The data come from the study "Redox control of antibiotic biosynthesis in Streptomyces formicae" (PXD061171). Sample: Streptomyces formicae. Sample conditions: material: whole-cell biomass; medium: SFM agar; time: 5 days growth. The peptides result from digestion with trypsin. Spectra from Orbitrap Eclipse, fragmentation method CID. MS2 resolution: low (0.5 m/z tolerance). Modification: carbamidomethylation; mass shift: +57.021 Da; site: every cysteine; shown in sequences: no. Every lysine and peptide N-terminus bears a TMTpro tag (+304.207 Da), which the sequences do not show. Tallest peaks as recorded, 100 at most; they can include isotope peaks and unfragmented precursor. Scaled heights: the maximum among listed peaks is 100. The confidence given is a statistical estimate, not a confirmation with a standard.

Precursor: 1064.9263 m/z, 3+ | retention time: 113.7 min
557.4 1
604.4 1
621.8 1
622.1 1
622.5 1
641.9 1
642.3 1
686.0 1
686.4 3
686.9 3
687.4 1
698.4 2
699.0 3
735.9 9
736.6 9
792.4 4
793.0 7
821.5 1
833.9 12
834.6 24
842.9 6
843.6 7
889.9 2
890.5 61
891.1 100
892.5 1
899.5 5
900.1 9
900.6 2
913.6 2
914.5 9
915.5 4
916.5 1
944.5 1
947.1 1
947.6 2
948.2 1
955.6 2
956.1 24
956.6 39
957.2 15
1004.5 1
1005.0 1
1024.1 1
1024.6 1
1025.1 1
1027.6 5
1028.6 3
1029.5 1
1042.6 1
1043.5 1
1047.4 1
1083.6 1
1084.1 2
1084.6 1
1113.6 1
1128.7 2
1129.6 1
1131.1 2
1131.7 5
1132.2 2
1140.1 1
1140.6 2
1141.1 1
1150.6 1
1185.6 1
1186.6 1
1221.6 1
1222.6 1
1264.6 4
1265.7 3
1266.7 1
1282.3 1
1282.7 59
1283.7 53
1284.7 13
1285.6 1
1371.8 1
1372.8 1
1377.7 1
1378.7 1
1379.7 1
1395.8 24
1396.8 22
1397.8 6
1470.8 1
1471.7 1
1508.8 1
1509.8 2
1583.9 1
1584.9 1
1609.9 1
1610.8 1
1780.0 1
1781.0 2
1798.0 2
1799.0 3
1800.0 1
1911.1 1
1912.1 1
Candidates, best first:
  LGEPLVEAEEVLTILPGTLPEEELAAR, probability 90%
Modifications: only the fixed ones; Calculated mass: 3191.7502 Da; Share of listed intensity explained: 50%; Cleavages seen: 7 of 26; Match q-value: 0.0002; Neutral mass: 3191.757 Da; Residues the ladder does not order: L1-E10, L12-T13, P16-T18, P20-R27
Fragment ions: 914.5: y8, 1027.6: y9, 1282.7: y12, 1395.8: y13, 698.4: y13 2+, 686.4: b10 2+, 735.9: b11 2+, 842.9: b13 2+, 1798.0: b14, 899.5: b14 2+, 956.1: b15 2+, 1264.6: y12-H2O, 833.9: b13-H2O 2+, 890.5: b14-H2O 2+, 1131.1: b19-H2O 2+, 915.5: y8 iso1, 1028.6: y9 iso1, 1283.7: y12 iso1, 1396.8: y13 iso1, 1799.0: b14 iso1